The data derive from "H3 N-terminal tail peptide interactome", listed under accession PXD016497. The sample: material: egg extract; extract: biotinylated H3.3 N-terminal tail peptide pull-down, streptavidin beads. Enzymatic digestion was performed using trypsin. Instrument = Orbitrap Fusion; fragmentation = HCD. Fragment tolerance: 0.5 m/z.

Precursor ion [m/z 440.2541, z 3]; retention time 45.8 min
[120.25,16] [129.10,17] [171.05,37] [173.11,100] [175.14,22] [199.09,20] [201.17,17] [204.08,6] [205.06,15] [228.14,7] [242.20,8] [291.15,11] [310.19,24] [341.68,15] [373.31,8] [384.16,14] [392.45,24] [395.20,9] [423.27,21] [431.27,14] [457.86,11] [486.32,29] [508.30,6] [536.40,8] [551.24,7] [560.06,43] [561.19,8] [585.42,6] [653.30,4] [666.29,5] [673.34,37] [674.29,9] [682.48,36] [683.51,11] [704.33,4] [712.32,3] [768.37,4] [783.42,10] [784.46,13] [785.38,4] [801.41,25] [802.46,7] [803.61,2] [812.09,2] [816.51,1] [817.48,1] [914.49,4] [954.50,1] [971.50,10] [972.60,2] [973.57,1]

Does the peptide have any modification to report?
No, nothing to report.

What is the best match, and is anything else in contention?
SLFGLQLEQKR (0.99)

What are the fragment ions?
173.11 (a2); 175.14 (y1); 201.17 (b2); 431.27 (y3); 457.86 (y7²⁺); 486.32 (y8²⁺); 560.06 (y9²⁺); 673.34 (y5); 674.29 (y5 isotope); 783.42 (y6-H2O); 801.41 (y6); 802.46 (y6 isotope); 914.49 (y7); 971.50 (y8); 972.60 (y8 isotope)

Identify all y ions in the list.
y1, y3, y5, y6, y7, y8 and y9.

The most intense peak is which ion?
You are looking at a2 at m/z 173.11, which corresponds to the first 2 residues (SL), charge 1+, minus CO.